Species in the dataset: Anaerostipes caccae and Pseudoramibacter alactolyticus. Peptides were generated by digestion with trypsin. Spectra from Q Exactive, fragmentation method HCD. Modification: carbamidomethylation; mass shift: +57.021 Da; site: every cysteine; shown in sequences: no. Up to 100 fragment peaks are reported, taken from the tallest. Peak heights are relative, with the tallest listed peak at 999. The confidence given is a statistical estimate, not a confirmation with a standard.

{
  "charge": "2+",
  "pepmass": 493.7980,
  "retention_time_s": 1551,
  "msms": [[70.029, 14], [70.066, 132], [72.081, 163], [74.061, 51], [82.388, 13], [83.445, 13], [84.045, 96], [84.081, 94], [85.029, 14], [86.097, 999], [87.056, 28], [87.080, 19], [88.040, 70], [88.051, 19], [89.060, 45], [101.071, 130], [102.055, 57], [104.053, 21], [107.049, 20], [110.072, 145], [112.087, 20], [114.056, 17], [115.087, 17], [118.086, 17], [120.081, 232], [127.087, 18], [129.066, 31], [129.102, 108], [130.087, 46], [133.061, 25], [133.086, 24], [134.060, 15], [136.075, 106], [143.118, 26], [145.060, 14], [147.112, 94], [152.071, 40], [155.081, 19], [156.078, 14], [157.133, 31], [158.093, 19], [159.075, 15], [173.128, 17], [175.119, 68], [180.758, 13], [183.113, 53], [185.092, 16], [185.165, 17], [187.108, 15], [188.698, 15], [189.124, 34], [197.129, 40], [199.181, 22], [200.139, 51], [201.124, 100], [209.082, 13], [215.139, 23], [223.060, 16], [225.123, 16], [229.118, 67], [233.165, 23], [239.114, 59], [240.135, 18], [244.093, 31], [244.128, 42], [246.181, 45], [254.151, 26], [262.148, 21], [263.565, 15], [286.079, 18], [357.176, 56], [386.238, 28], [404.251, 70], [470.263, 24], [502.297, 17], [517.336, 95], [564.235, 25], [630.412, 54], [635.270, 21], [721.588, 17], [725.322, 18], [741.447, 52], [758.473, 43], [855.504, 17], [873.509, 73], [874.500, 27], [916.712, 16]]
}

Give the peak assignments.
{"y1 +K": 147.112, "y2 +V": 246.181, "y4 +GT": 404.251, "y5 +L": 517.336, "y6 +L": 630.412, "y7 +Q": 758.473, "y8 +D": 873.509, "b2 +LD": 229.118, "b3 +Q": 357.176, "b4 +L": 470.263, "y1-H2O": 129.102, "y1-NH3": 130.087, "y4-H2O": 386.238, "y7-NH3": 741.447, "y8-H2O": 855.504, "a2": 201.124, "int. GT": 159.075, "int. DQ": 244.093, "immonium V": 72.081, "immonium T": 74.061, "immonium Q-NH3": 84.045, "immonium K-NH3": 84.081, "immonium L/I": 86.097, "immonium D": 88.040, "immonium Q": 101.071}

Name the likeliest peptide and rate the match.
LDQLLGTVK (confidence 99%)